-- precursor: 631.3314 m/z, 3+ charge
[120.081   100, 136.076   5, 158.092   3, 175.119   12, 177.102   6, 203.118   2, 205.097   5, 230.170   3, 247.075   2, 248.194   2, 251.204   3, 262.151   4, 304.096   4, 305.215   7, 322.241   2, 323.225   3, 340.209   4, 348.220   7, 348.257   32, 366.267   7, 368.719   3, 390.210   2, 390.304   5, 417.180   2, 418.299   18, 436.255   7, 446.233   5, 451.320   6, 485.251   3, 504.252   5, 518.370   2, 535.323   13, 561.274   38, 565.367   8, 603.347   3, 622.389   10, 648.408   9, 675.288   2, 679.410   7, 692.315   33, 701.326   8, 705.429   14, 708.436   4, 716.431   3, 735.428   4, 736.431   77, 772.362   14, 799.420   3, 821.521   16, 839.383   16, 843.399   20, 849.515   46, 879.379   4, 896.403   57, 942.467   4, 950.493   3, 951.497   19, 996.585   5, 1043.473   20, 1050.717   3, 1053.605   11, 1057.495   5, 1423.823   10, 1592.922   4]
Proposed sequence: [TMTpro]-IFGGGLFGFMGNQSR
Match probability: 99%
PTMs: a TMTpro tag on the N-terminus; Elemental formula: C80[13C]7H131N21[15N]2O22S; Mass error: -0.6 ppm; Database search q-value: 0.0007; Organism: Rattus norvegicus
Peaks accounted for: Imm-F at 120.081 | y(1)-17 at 158.092 | y(1) at 175.119 | int(FG-28) at 177.102 | int(FG) at 205.097 | y(2) at 262.151 | cleaved tag at 305.215 | y(3) at 390.210 | a(1) at 390.304 | b(1) at 418.299 | y(4) at 504.252 | y(5) at 561.274 | b(2) at 565.367 | b(3) at 622.389 | y(6)-17 at 675.288 | b(4) at 679.410 | y(6) at 692.315 | a(5) at 708.436 | b(5) at 736.431 | a(6) at 821.521 | y(7) at 839.383 | b(6) at 849.515 | y(8)-17 at 879.379 | y(8) at 896.403 | b(7) at 996.585 | y(9) at 1043.473 | b(8) at 1053.605

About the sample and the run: Origin (species): Rattus norvegicus. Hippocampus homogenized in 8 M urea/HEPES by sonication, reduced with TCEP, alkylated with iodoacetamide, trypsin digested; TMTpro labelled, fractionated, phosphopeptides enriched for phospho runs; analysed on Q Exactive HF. The digestion used trypsin. The mass spectrometer was Q Exactive HF.